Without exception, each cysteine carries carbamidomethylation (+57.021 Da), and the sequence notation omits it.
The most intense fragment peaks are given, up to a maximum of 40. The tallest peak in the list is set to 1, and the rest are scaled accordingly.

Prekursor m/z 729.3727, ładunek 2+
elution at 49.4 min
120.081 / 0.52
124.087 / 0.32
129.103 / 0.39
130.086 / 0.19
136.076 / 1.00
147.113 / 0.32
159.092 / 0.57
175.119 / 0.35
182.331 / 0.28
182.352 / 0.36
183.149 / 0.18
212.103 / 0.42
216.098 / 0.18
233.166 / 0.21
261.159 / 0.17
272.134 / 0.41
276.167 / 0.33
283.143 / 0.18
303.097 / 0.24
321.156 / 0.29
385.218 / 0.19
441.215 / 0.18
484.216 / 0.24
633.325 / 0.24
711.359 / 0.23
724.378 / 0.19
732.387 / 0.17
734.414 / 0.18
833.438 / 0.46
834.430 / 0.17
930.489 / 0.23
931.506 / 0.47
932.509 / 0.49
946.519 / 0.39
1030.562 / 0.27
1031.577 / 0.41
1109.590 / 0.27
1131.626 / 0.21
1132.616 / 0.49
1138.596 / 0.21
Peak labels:
136.08  imm Y
175.12  y1
276.17  y2
633.33  y5
732.39  y6
833.44  y7
946.52  y8
1109.59  y9
Peptide call: AGGYYITVIEDTR [very likely, 90%]
Modified residues: none
Mass error: +7.6 ppm
Bond coverage: 7 of 12
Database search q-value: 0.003

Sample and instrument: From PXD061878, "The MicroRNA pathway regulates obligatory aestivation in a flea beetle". Organism: Psylliodes chrysocephalus. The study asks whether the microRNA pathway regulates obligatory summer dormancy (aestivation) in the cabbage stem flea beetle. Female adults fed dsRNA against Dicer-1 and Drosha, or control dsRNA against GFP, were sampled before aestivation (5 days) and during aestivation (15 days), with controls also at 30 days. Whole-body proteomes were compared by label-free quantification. Sample conditions: material: whole body, adult females (pool of 4). Peptides were generated by digestion with trypsin. Which instrument and fragmentation? Q Exactive and HCD.